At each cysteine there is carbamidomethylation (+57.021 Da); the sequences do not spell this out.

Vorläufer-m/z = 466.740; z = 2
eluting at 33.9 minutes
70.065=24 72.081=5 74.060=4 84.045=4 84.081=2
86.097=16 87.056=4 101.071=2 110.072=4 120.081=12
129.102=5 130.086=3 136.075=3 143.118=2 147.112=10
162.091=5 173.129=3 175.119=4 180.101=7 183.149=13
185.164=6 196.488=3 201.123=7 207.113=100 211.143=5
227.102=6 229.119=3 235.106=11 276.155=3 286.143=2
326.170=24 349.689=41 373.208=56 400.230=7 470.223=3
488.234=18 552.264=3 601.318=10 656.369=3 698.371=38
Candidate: SFPIDPEK (99%)
Mods: none
Molecular formula: C43H65N9O14
Monoisotopic mass: 931.4651 Da
Cleavages seen: 6 of 7
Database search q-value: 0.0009
Species: Sordaria macrospora
Specificity: one end was not made by the enzyme
Order not fixed by the main ion series: S1-F2
Peak labels: 207.113 -> a2 | 373.208 -> y3 | 349.689 -> y6²⁺ | 698.371 -> y6 | 326.170 -> int(PID) | 70.065 -> imm(P) | 488.234 -> y4 | 86.097 -> imm(L/I) | 183.149 -> int(PI-CO) | 120.081 -> imm(F) | 235.106 -> b2 | 601.318 -> y5 | 147.112 -> y1 | 201.123 -> int(ID-CO) | 227.102 -> int(PE) | 129.102 -> y1-H2O | 211.143 -> int(PI) | 84.045 -> imm(E-H2O) | 552.264 -> int(PIDPE) | 130.086 -> y1-NH3 | 276.155 -> y2 | 470.223 -> y4-H2O | 229.119 -> int(ID) | 84.081 -> imm(K-NH3)

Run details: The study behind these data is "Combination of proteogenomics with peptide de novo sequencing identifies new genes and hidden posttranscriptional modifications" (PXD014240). Organism of origin: Sordaria macrospora. Sample details: strain: R19027 (wild type); genotype: wild type; genome: PRJNA391581; material: mycelium; time: 7 days; medium: BMM liquid medium; method: trypsin digestion, pH 8. Enzymatic digestion was performed using trypsin.